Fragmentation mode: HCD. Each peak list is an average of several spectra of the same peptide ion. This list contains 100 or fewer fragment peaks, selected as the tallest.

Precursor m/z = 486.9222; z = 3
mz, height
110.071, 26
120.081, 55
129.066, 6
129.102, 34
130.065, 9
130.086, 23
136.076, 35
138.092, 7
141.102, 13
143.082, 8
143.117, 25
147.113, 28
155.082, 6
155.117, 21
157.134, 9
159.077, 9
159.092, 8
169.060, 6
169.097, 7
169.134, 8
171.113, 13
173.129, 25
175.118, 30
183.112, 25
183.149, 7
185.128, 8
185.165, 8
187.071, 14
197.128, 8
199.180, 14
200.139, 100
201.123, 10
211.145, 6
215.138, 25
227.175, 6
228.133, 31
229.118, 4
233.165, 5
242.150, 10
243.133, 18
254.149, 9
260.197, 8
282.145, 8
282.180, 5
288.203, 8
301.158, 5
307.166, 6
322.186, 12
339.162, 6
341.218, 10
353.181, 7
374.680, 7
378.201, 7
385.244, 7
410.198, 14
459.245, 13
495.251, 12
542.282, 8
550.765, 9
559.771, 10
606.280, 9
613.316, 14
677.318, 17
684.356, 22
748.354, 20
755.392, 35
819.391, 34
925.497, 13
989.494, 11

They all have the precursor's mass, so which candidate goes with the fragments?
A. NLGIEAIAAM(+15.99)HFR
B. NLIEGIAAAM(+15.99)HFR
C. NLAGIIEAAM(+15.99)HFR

B; NLIEGIAAAM(+15.99)HFR. Matches (b and y ions) = 9 for A, 15 for B and 9 for C.

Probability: 0.99
Labelled peaks: a2 200.14; imm(F) 120.08; y7-CH4SO 755.39; y7 819.39; b2 228.13; y1 175.12; imm(H) 110.07; internal-GI-CO 143.12; internal-IE-CO 215.14; y6-CH4SO 684.36; y6 748.35; internal-IE 243.13; y5 677.32; y5-CH4SO 613.32; y7^2 410.20; internal-EG 187.07; internal-LI-CO 199.18; y3 459.25; y9-CH4SO 925.50; internal-GI 171.11; y2 322.19; y9^2 495.25; y9 989.49; b3 341.22; internal-GIA 242.15; y10^2 559.77; internal-EG-CO 159.08; y10-H2O^2 550.77; internal-IA-CO 157.13; y4 606.28; y4-CH4SO 542.28; internal-IA 185.13; internal-AA 143.08; y6^2 374.68; y7-CH4SO^2 378.20; y5^2 339.16; internal-LI 227.18; internal-EG-H2O 169.06; y5-CH4SO^2 307.17